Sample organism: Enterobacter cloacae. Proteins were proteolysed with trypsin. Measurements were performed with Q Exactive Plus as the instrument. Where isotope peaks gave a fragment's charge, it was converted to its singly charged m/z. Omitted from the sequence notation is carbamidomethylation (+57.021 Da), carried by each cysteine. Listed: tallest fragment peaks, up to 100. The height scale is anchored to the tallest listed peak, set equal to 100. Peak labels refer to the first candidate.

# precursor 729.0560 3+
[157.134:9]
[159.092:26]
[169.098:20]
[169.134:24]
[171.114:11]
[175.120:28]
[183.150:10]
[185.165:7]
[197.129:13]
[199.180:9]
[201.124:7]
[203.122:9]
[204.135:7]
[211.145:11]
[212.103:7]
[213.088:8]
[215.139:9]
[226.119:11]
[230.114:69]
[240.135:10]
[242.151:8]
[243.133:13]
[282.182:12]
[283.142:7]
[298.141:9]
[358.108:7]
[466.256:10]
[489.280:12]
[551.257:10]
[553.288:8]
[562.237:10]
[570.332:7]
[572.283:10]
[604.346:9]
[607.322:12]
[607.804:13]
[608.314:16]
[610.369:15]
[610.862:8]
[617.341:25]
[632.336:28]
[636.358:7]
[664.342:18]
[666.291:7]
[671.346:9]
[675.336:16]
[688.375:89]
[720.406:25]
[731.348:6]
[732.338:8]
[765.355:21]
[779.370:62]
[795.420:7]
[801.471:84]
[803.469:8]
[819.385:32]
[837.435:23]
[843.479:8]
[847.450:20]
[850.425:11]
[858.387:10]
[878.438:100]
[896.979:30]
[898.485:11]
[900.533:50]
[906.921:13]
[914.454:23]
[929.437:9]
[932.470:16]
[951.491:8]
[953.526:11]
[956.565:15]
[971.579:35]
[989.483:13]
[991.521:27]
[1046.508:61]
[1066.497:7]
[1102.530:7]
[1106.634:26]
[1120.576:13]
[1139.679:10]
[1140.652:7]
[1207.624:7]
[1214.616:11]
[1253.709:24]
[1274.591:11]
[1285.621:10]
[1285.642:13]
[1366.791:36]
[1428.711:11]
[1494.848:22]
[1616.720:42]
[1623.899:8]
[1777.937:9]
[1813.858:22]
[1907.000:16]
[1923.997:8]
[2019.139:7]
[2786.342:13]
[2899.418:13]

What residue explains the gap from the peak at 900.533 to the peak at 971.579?
A gap of 71.046 fits alanine (A), residue mass 71.037.

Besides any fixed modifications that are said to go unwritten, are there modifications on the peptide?
No, none.

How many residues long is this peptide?
It contains 22 residues.

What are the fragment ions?
y6 (688.38); y7 (801.47); b11 (1046.51); y8 (900.53); y14 (1366.79); y9 (971.58); b8 (819.39); b19-H2O++ (896.98); y1 (175.12); y5 (617.34); y13 (1253.71); b9-H2O (914.45); b6 (675.34); b9 (932.47); b13++ (607.80); b10 (989.48); b14 (1285.64); y4 (489.28); b13 (1214.62); int. GPA (226.12); y11 (1139.68); b12++ (572.28); int. PAA (240.14); b5 (562.24); y6-NH3 (671.35); int. AAV (242.15); y17-H2O++ (803.47); y17 (1623.90); b7 (732.34); int. GGPA (283.14); y11++ (570.33); int. GGP (212.10)

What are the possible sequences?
{"HGGFYLGSIGGPAAVLAQNSIR": "99%"}

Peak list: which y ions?
y1, y4, y5, y6, y7, y8, y9, y11, y13, y14 and y17.

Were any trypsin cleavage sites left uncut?
None present.

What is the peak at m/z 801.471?
Assignment for m/z 801.471: y7, i.e. the last 7 residues (LAQNSIR), charge 1+.

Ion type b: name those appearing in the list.
b5, b6, b7, b8, b9, b10, b11, b12, b13 and b14.